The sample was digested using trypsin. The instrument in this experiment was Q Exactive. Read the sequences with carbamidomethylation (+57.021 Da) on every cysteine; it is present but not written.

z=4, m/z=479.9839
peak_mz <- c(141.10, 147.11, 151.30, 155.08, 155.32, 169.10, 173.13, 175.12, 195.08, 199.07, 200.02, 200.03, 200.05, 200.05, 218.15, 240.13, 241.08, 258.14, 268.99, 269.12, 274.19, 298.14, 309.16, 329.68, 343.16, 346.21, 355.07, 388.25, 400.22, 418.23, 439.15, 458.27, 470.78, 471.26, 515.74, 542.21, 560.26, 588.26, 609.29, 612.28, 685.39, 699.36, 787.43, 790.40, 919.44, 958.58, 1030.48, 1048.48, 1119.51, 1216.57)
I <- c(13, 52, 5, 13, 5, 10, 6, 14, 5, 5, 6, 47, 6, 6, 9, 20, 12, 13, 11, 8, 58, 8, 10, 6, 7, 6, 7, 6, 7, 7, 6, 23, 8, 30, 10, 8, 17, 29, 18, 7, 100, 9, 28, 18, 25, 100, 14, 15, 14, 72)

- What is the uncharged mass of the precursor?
  With 1.00728 as the proton mass, (m/z − 1.00728) × 4 = 1915.906 Da.

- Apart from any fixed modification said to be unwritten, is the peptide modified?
  None.

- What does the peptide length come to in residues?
  Residue count: 17.

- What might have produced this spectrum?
  ISKEENPAEEDEKEAAK
How sure: 0.99
Runners-up: none in contention

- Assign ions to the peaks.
  147.11 y1, 173.13 a2, 218.15 y2, 298.14 int. PAE, 400.22 y4-H2O, 418.23 y4, 458.27 b4, 515.74 y9-H2O^2+, 542.21 int. PAEED, 560.26 y10^2+, 790.40 y7, 919.44 y8, 1030.48 y9-H2O, 1048.48 y9, 1119.51 y10, 1216.57 y11